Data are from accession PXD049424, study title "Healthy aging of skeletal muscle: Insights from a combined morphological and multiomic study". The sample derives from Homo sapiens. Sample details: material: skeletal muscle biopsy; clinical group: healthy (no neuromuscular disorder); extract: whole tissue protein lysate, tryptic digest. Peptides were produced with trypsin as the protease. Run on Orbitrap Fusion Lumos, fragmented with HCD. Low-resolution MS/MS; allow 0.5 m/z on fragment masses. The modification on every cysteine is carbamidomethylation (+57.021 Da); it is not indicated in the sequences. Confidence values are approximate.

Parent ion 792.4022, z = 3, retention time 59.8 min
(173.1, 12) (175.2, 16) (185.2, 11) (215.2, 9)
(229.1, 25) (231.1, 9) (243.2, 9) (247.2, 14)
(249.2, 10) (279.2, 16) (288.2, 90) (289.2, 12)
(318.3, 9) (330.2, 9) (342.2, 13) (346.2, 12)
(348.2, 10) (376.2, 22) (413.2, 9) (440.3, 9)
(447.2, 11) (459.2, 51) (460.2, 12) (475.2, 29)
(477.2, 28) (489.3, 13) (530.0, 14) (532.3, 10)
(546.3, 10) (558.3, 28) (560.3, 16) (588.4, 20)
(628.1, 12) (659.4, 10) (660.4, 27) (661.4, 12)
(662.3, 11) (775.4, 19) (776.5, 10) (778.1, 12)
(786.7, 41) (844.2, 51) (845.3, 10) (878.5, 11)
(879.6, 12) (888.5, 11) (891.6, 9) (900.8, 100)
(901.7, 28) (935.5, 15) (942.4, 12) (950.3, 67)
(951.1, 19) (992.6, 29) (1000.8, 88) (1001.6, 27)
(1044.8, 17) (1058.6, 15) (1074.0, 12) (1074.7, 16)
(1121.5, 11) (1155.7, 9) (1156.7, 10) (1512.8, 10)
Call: (fo)-EAFTVIDQNRDGIIDKEDLR (85%)
Calculated monoisotopic mass: 2374.1765 Da | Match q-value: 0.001 | Source protein: Myosin regulatory light chain 11 (MYL11, Q96A32) | Position in protein: 32-51
Fragment annotation: 175.2 [y(1)], 229.1 [b(2)], 288.2 [y(2)], 348.2 [a(3)], 376.2 [b(3)], 459.2 [b(4)-H2O], 460.2 [b(4)-H2O 13C], 477.2 [b(4)], 530.0 [y(9)++], 532.3 [y(4)], 558.3 [b(5)-H2O], 659.4 [b(11)++], 660.4 [y(5)], 661.4 [y(5) 13C], 775.4 [y(6)], 844.2 [y(14)++], 888.5 [y(7)], 891.6 [y(15)-H2O++], 900.8 [y(15)++], 950.3 [y(16)++], 1000.8 [y(17)++], 1001.6 [y(8)], 1044.8 [b(18)++], 1058.6 [y(9)], 1074.0 [y(18)++]